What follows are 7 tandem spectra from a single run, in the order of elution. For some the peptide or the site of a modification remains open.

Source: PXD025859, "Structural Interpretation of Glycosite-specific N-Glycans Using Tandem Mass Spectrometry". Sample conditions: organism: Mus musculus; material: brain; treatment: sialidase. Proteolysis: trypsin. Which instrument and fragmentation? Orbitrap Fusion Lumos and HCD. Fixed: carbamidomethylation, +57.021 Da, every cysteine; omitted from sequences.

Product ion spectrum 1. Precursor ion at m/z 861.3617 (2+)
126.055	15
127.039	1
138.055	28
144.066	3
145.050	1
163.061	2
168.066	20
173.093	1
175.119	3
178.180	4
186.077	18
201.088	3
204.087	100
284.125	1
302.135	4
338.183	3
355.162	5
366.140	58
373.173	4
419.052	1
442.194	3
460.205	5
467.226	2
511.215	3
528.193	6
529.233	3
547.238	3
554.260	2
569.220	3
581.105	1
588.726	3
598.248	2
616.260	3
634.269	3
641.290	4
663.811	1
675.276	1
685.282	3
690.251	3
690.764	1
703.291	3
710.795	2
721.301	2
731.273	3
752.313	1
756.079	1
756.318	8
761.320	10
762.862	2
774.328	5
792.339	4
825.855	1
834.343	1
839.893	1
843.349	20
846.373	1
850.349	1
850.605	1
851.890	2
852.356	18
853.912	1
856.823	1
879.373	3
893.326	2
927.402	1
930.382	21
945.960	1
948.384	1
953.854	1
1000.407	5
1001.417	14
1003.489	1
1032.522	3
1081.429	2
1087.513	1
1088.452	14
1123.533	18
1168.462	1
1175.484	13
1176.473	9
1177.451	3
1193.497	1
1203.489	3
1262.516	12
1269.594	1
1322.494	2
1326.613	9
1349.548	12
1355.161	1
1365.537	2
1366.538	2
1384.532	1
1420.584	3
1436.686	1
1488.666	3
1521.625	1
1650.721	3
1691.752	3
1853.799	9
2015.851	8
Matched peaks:
* 173.093 = a2+
* 175.119 = y1+
* 201.088 = b2+
* 284.125 = b3-H2O+
* 302.135 = b3+
* 338.183 = y2+
* 355.162 = b4-H2O+
* 373.173 = b4+
* 442.194 = b5-H2O+
* 460.205 = b5+
* 467.226 = y3+
* 547.238 = b6+
* 554.260 = y4+
* 616.260 = b7-H2O+
* 634.269 = b7+
* 641.290 = y5+
* 675.276 = y13++
* 703.291 = b8-H2O+
* 710.795 = y14++
* 721.301 = b8+
* 752.313 = y15-H2O++
* 756.318 = y6+
* 761.320 = y15++
* 774.328 = b9-H2O+
* 792.339 = b9+
* 843.349 = y7+
* 852.356 = prec-H2O++
* 879.373 = b10+
* 930.382 = y8+
* 948.384 = b11-H2O+
* 1001.417 = y9+
* 1081.429 = b12+
* 1088.452 = y10+
* 1168.462 = b13+
* 1175.484 = y11+
* 1262.516 = y12+
* 1349.548 = y13+
* 1366.538 = b15-H2O+
* 1384.532 = b15+
* 1420.584 = y14+
* 1521.625 = y15+
Top hit: AETASSSSASSDSSQ[+0.9840]YR [very high]
Molecular formula: C66H104N20O34
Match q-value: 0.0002

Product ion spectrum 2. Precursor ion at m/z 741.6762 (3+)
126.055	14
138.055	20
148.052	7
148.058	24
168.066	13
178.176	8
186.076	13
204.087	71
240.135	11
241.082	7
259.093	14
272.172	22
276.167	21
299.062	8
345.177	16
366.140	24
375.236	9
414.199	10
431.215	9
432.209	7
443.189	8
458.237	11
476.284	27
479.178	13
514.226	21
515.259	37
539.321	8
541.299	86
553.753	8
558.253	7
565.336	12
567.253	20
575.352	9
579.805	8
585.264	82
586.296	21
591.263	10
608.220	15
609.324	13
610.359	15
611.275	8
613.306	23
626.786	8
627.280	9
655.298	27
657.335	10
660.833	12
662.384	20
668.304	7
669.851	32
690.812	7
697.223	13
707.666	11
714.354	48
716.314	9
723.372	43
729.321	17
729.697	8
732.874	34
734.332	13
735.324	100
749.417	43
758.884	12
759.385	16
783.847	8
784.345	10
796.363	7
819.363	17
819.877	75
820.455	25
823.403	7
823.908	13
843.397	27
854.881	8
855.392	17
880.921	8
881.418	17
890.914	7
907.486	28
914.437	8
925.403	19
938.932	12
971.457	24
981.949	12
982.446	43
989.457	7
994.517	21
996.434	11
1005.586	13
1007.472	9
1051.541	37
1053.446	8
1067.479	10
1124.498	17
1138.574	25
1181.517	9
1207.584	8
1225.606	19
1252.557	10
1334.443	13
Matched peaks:
* 240.135 = internal AAP
* 272.172 = y2+
* 443.189 = b6+
* 458.237 = y4+
* 514.226 = b7+
* 515.259 = y5+
* 567.253 = b8-H2O+
* 585.264 = b8+
* 586.296 = y6+
* 657.335 = y7+
* 714.354 = y8+
* 734.332 = y17-NH3++
* 819.877 = y19++
* 843.397 = y9+
* 855.392 = y20++
* 890.914 = y21++
* 914.437 = y10+
* 971.457 = y11+
* 996.434 = b12+
* 1067.479 = b13+
* 1124.498 = b14+
* 1181.517 = b15+
* 1252.557 = b16+
Top hit: AGGEGAAAPGEQAGGAGAEGAAGGEPR [very high]
Molecular formula: C88H139N31O37
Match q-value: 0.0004
Specificity: one end was not made by the enzyme

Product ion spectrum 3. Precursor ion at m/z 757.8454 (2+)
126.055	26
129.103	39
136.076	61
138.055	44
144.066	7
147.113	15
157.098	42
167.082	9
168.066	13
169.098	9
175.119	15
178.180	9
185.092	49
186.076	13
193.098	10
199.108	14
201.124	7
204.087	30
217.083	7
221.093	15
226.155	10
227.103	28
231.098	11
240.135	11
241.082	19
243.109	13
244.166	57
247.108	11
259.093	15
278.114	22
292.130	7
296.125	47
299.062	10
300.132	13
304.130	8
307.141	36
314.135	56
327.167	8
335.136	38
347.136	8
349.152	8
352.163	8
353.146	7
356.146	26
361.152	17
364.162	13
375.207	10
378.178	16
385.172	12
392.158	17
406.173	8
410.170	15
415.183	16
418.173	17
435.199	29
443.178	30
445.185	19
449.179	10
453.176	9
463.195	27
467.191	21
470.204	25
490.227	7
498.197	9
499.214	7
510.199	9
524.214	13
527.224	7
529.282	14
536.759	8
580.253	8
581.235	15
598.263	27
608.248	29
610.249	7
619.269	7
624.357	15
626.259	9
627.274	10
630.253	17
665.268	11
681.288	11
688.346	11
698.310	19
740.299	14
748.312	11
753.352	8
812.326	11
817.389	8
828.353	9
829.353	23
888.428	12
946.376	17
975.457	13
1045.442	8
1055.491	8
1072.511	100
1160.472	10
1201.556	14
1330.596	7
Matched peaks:
* 129.103 = y1-H2O+
* 147.113 = y1+
* 157.098 = a2+
* 167.082 = b2-H2O+
* 185.092 = b2+
* 226.155 = y2-H2O+
* 244.166 = y2+
* 296.125 = b3-H2O+
* 314.135 = b3+
* 356.146 = internal PEE
* 375.207 = y3+
* 385.172 = internal EPSA
* 415.183 = a4+
* 443.178 = b4+
* 445.185 = internal NQAM
* 499.214 = internal PSAEN
* 536.759 = y10++
* 627.274 = internal PSAENQ
* 688.346 = y6+
* 817.389 = y7+
* 888.428 = y8+
* 975.457 = y9+
* 1055.491 = y10-NH3+
* 1072.511 = y10+
* 1201.556 = y11+
* 1330.596 = y12+
Top hit: SPEEPSAENQAMPK [very high]
Molecular formula: C62H99N17O25S
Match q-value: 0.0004
Specificity: one end was not made by the enzyme

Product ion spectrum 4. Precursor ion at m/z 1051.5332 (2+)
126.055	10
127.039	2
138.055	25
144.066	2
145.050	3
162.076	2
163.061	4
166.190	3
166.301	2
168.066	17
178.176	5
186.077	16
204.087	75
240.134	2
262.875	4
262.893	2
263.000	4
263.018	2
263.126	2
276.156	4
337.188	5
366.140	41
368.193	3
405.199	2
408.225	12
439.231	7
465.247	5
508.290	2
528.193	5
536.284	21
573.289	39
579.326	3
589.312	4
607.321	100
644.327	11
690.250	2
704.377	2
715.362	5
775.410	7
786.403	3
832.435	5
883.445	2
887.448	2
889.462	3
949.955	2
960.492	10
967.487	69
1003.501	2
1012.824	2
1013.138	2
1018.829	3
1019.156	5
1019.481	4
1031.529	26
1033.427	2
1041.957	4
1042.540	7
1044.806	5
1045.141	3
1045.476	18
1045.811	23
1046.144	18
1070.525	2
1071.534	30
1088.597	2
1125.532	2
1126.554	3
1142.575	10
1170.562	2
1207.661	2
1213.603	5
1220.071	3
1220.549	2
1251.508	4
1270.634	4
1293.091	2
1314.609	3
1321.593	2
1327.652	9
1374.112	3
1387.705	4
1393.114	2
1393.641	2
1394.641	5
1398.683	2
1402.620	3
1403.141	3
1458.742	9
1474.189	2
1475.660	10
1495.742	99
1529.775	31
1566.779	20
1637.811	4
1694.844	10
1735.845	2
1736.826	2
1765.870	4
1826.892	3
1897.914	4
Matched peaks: nothing assigned
Top hit: no confident match

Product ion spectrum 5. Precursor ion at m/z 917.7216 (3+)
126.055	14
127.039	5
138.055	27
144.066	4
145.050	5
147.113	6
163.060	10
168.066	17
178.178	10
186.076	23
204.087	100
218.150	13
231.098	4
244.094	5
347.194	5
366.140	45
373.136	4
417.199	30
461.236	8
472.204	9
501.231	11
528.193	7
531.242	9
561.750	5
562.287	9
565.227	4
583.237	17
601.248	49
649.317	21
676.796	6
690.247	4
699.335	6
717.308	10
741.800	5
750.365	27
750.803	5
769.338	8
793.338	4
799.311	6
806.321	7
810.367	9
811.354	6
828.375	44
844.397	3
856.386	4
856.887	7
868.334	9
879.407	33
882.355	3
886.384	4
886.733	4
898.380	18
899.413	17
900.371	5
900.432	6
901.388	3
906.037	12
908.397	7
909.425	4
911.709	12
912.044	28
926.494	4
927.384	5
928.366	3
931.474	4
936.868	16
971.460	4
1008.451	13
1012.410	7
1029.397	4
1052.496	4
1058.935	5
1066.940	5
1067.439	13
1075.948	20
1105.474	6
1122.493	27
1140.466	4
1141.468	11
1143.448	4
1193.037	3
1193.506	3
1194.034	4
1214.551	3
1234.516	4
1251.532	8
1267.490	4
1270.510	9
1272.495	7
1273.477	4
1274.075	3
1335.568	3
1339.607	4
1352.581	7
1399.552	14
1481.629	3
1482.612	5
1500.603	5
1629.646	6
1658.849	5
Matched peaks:
* 147.113 = y1+
* 218.150 = y2+
* 231.098 = internal ET
* 244.094 = internal EN
* 347.194 = y3+
* 373.136 = internal ENQ[+0.9840]
* 461.236 = y4+
* 472.204 = b5+
* 561.750 = y10++
* 562.287 = y5+
* 583.237 = b6-H2O+
* 601.248 = b6+
* 649.317 = y6+
* 676.796 = y12++
* 750.365 = y7+
* 769.338 = b8+
* 879.407 = y8+
* 898.380 = b9+
* 911.709 = prec-H2O+++
* 912.044 = prec-NH3+++
* 927.384 = y16++
* 1008.451 = y9+
* 1066.940 = y19-H2O++
* 1067.439 = y19-NH3++
* 1075.948 = y19++
* 1105.474 = y10-NH3+
* 1122.493 = y10+
* 1140.466 = y20++
* 1141.468 = b11+
* 1234.516 = y11-NH3+
* 1251.532 = y11+
* 1270.510 = b12+
* 1335.568 = y12-NH3+
* 1352.581 = y12+
* 1399.552 = b13+
* 1481.629 = y13+
* 1500.603 = b14+
* 1629.646 = b15+
Top hit: TSGPEEPAENQ[+0.9840]EETENEETSTNEAK [moderate]; TSGPEEPAEN[+0.9840]QEETENEETSTNEAK [very low]

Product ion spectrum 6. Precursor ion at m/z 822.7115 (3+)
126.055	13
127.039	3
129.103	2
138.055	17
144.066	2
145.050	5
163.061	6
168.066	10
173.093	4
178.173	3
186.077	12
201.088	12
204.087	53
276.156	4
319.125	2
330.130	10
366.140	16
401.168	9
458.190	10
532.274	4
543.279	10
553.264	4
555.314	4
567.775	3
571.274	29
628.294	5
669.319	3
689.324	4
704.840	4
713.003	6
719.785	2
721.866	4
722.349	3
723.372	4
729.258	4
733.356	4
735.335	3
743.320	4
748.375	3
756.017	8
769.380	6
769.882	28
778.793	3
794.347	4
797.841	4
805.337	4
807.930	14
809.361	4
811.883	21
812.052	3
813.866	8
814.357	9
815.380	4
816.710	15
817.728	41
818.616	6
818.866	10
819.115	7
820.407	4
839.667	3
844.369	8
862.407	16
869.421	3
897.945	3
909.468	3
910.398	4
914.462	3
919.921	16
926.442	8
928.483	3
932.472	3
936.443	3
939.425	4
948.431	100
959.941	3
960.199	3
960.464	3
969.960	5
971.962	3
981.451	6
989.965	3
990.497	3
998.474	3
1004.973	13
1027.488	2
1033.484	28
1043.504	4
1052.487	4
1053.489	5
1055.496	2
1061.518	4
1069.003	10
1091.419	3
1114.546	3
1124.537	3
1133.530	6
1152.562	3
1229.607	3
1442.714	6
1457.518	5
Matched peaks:
* 173.093 = a2+
* 201.088 = b2+
* 330.130 = b3+
* 401.168 = b4+
* 458.190 = b5+
* 543.279 = a6+
* 553.264 = b6-H2O+
* 571.274 = b6+
* 628.294 = b7+
* 713.003 = y21+++
* 743.320 = b8+
* 756.017 = y22+++
* 811.883 = y15++
* 816.710 = prec-H2O+++
* 844.369 = b9+
* 862.407 = y16++
* 919.921 = y17++
* 939.425 = y18-H2O++
* 948.431 = y18++
* 1004.973 = y19++
* 1033.484 = y20++
* 1069.003 = y21++
* 1133.530 = y22++
Top hit: AEEAGIGDTPNQ[+0.9840]EDQAAGHVTQAR [very low]; AEEAGIGDTPNQEDQ[+0.9840]AAGHVTQAR [very low]; AEEAGIGDTPNQEDQAAGHVTQ[+0.9840]AR [very low]; AEEAGIGDTPN[+0.9840]QEDQAAGHVTQAR [very low]

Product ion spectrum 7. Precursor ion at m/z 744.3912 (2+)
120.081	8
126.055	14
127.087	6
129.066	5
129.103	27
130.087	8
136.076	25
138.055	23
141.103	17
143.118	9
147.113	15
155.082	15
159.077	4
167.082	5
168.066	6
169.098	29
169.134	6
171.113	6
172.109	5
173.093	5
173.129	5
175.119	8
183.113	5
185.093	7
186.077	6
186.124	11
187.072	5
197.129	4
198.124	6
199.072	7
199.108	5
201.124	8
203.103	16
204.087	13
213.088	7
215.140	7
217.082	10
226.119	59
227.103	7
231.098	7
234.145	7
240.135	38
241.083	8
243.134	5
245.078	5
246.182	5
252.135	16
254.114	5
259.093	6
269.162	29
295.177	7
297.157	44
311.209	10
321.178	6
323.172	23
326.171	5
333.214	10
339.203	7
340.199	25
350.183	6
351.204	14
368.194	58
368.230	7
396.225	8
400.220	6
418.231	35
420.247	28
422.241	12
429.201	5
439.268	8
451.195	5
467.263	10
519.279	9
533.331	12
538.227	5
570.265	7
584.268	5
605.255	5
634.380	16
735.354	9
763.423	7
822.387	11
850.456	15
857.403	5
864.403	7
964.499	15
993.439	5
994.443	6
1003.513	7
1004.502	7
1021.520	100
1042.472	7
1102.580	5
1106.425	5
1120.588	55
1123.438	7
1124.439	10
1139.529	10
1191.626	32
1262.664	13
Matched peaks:
* 127.087 = internal GP-CO
* 129.066 = b2+
* 129.103 = y1-H2O+
* 130.087 = y1-NH3+
* 141.103 = internal PA-CO
* 143.118 = internal AV-CO
* 147.113 = y1+
* 155.082 = internal GP
* 169.098 = internal PA
* 171.113 = internal AV
* 173.129 = internal LS-CO
* 183.113 = internal LS-H2O
* 197.129 = internal TL-H2O
* 198.124 = a3+
* 199.072 = internal SE-H2O
* 201.124 = internal LS
* 203.103 = internal ET-CO
* 213.088 = internal ET-H2O
* 215.140 = internal TL
* 217.082 = internal SE
* 226.119 = b3+
* 231.098 = internal ET
* 240.135 = internal PAA
* 246.182 = y2+
* 269.162 = a4+
* 297.157 = b4+
* 333.214 = y3+
* 339.203 = internal PAAV
* 340.199 = a5+
* 350.183 = b5-H2O+
* 368.194 = b5+
* 396.225 = internal PAAVG
* 420.247 = y4+
* 439.268 = a6+
* 467.263 = b6+
* 533.331 = y5+
* 634.380 = y6+
* 763.423 = y7+
* 850.456 = y8+
* 964.499 = y9+
* 1003.513 = y10-H2O+
* 1004.502 = y10-NH3+
* 1021.520 = y10+
* 1102.580 = y11-H2O+
* 1120.588 = y11+
* 1191.626 = y12+
* 1262.664 = y13+
Top hit: AGPAAVGNSETLSSVK [very high]
Molecular formula: C62H106N18O24
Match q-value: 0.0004
Specificity: one end was not made by the enzyme